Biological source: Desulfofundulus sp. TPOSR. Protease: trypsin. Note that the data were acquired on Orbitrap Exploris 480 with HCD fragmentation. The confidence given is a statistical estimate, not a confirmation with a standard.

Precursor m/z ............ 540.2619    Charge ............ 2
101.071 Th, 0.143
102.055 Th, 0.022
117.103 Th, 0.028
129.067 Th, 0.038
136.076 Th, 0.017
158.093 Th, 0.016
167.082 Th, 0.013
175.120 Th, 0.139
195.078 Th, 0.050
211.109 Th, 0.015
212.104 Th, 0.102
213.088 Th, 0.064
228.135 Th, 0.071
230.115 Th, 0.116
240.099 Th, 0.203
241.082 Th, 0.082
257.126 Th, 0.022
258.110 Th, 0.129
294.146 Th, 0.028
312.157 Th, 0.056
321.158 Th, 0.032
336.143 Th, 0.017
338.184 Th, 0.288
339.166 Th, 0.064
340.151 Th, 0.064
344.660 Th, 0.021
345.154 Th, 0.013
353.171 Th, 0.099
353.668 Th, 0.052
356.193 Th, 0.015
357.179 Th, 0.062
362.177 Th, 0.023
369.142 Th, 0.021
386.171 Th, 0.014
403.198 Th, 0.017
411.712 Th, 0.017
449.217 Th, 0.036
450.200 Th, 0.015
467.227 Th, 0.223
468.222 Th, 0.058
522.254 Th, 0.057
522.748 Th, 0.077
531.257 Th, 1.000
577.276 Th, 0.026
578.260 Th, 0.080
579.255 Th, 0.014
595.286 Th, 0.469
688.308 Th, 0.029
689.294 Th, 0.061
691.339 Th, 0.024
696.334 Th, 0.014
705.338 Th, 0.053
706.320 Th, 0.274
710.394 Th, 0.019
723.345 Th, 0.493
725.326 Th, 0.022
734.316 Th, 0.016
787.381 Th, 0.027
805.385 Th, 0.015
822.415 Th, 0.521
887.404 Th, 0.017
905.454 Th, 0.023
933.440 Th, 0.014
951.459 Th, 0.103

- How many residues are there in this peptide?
  It contains 8 residues.

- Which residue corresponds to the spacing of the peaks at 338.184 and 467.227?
  The gap equals 129.043 and corresponds to glutamate (E), which has a residue mass of 129.043.

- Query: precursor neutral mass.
  Evaluating 2 × (m/z − 1.00728) gives 1078.509 Da.

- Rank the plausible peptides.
  QEVQQEYR
ID confidence: 99%
Runners-up: -

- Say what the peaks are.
  y1 at 175.12, y2 at 338.18, y3 at 467.23, y4 at 595.29, y5 at 723.35, y5++ at 362.18, y6 at 822.42, y6++ at 411.71, y7 at 951.46, b2 at 258.11, b3 at 357.18, y1-NH3 at 158.09, y2-NH3 at 321.16, y3-H2O at 449.22, y3-NH3 at 450.20, y4-H2O at 577.28, y4-NH3 at 578.26, y5-H2O at 705.34, y5-NH3 at 706.32, y5-H2O++ at 353.17, y6-NH3 at 805.39, y6-NH3++ at 403.20, y7-H2O at 933.44, b2-H2O at 240.10, b2-NH3 at 241.08, b3-H2O at 339.17, b3-NH3 at 340.15, a1 at 101.07, a2 at 230.12, p-H2O++ at 531.26, internal VQ at 228.14, internal QQ at 257.13, internal VQQ at 356.19, internal QQE at 386.17, imm E at 102.06, imm Y at 136.08

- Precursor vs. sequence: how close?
  The m/z should be 540.2594 in theory, so the error is +4.5 ppm.